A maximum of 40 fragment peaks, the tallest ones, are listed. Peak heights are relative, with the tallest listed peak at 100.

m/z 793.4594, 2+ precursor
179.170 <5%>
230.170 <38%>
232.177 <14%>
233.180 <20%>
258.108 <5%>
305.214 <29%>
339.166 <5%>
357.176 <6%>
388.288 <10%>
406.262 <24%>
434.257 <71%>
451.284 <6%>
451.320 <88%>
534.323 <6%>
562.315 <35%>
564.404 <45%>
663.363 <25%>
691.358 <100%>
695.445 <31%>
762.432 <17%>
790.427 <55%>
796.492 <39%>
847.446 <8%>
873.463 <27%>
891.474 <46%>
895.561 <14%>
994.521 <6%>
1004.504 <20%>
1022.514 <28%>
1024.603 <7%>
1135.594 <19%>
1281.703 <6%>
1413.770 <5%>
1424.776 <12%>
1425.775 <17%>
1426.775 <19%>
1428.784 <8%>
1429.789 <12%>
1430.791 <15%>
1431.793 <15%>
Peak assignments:
mz,ion
691.36,b3
451.32,y1
434.26,b1
790.43,b4
891.47,b5
564.40,y2
796.49,y4
562.32,b2
695.45,y3
305.21,tag ion
1022.51,b6
873.46,b5-H2O
663.36,a3
406.26,a1
1004.50,b6-H2O
1135.59,b7
762.43,a4
895.56,y5
1024.60,y6
994.52,a6
534.32,a2
357.18,internal-QEV
258.11,internal-QE
339.17,internal-QEV-H2O
Peptide: (+304.21)-EQEVTMLK(+304.21)
Estimated confidence: confident
Other contenders: none found
Chemical formula: C57[13C]14H122N12[15N]4O21S
Bond coverage: 7 of 7
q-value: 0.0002
Protein: Myosin heavy chain 11 (Myh11, A0A8I5ZNN9)
Organism: Rattus norvegicus
Neutral mass: 1584.904 Da
Residues the ladder does not order: none

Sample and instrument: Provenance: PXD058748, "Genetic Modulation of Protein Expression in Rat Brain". Material from Rattus norvegicus was analysed. Sample details: material: whole brain. Protein cleavage by trypsin. Measured on Orbitrap Fusion (HCD).